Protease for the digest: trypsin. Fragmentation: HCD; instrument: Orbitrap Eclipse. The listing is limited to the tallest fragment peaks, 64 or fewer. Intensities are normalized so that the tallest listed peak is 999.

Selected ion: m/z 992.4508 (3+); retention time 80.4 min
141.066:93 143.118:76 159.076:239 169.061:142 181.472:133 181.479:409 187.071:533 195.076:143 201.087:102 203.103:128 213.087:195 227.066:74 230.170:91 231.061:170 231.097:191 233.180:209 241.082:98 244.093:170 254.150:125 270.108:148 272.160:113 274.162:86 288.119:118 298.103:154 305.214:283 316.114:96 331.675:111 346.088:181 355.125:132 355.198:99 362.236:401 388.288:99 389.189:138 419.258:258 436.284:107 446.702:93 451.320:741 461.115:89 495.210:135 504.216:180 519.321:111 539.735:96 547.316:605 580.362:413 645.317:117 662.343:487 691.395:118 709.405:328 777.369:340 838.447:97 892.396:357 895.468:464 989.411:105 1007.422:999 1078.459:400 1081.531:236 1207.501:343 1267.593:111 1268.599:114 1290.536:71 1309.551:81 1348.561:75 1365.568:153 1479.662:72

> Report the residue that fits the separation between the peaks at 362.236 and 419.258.
They sit 57.022 apart, and that matches glycine (G) (residue mass 57.021).

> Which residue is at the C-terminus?
K = lysine.

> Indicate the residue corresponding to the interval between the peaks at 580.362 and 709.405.
The peaks are 129.043 apart, matching glutamate (E) with residue mass 129.043.

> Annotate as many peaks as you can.
ion	m/z
y1	451.320
y2	580.362
y3	709.405
y4	838.447
y5	895.468
y7	1081.531
y9	1267.593
b1	362.236
b2	419.258
b3	547.316
b4	662.343
b5	777.369
b6	892.396
b7	1007.422
b8	1078.459
b9	1207.501
b11	1365.568
y3-H2O	691.395
b4-NH3	645.317
b7-H2O	989.411
b10-H2O	1290.536
a3	519.321
int TG-H2O	141.066
int TG	159.076
int DA	187.071
int AE	201.087
int ET-CO	203.103
int ET-H2O	213.087
int DD	231.061
int ET	231.097
int QD	244.093
int TGL-H2O	254.150
int ETG-H2O	270.108
int TGL	272.160
int ETG	288.119
int DAE-H2O	298.103
int DAE	316.114
int DDD	346.088
int DDDD	461.115
cleaved tag	305.214
y9 13C	1268.599

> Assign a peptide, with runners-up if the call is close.
(+304.21)-GGQDDDDAETGLTEGEGEGEEEK(+304.21) (99%)